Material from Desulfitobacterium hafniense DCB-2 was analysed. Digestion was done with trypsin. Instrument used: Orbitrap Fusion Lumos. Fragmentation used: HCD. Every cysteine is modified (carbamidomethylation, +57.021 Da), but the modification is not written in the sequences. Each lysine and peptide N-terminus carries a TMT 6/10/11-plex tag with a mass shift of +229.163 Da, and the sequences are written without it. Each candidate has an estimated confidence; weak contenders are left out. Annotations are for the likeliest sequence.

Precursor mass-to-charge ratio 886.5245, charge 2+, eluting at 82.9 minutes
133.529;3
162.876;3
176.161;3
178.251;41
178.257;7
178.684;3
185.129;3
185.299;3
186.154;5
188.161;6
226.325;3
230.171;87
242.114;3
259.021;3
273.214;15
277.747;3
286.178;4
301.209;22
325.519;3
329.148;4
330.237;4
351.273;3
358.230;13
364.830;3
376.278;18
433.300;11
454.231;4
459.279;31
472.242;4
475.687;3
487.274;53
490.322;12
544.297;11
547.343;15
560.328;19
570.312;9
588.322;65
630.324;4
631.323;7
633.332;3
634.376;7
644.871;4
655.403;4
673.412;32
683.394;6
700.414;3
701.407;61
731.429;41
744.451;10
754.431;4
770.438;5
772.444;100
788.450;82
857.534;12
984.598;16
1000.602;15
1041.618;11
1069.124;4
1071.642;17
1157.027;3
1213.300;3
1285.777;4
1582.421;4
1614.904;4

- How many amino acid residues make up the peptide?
  15 residues in total.

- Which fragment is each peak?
  185.129 internal IA | 230.171 cleaved tag | 242.114 internal GPS | 273.214 a1 | 286.178 internal TIA | 301.209 b1 | 330.237 a2 | 358.230 b2 | 376.278 y1 | 433.300 y2 | 459.279 a3 | 487.274 b3 | 490.322 y3 | 547.343 y4 | 560.328 a4 | 570.312 b4-H2O | 588.322 b4 | 634.376 y5 | 673.412 a5 | 683.394 b5-H2O | 701.407 b5 | 731.429 y6 | 744.451 a6 | 754.431 b6-H2O | 770.438 y7-H2O | 772.444 b6 | 788.450 y7 | 984.598 b8 | 1000.602 y9 | 1041.618 b9 | 1071.642 y10 | 1285.777 y12

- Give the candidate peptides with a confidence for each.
  AGETIALVGPSGGGK (confident, 99%)

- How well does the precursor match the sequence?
  The m/z calculates to 886.5195, so the error is +5.6 ppm.

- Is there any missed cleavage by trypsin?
  None.

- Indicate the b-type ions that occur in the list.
  b1, b2, b3, b4, b5, b6, b8 and b9.